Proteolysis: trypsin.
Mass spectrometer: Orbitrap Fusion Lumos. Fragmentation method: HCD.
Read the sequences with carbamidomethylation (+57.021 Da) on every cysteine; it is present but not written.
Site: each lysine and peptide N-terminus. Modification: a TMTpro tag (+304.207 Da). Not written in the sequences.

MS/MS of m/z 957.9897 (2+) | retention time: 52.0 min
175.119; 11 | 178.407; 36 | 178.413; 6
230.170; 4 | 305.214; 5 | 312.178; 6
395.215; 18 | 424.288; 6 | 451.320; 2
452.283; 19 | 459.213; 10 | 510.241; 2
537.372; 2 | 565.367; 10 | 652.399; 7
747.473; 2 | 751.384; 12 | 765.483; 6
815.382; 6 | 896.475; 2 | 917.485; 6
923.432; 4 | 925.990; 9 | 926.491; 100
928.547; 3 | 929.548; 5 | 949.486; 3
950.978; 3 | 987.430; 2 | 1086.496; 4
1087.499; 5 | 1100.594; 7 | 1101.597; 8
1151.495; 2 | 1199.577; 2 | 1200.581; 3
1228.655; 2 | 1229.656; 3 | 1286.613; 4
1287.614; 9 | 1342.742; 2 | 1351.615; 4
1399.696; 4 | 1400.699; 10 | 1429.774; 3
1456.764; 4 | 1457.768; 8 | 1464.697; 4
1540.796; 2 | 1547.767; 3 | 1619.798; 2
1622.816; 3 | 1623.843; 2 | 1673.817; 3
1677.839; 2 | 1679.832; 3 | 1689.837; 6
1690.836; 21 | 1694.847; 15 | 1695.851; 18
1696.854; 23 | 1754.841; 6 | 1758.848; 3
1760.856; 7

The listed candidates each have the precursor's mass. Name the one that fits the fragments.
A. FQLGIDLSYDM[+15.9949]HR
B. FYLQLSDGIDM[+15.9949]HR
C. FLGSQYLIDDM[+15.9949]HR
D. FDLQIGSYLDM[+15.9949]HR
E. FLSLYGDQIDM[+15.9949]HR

Answer: E, FLSLYGDQIDM[+15.9949]HR. Count the b and y ions that match: 5 for A, 6 for B, 6 for C, 6 for D and 13 for E.

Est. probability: 99%
Assignments:
  175.12 y1
  305.21 tag ion
  312.18 y2
  395.22 y3-CH4SO
  424.29 a1
  452.28 b1
  459.21 y3
  510.24 y4-CH4SO
  537.37 a2
  565.37 b2
  652.40 b3
  747.47 b4-H2O
  751.38 y6-CH4SO
  765.48 b4
  815.38 y6
  923.43 y8-CH4SO
  925.99 prec-CH4SO++
  928.55 b5
  987.43 y8
  1086.50 y9-CH4SO
  1100.59 b7
  1101.60 b7 isotope
  1199.58 y10-CH4SO
  1228.66 b8
  1229.66 b8 isotope
  1286.61 y11-CH4SO
  1399.70 y12-CH4SO
  1456.76 b10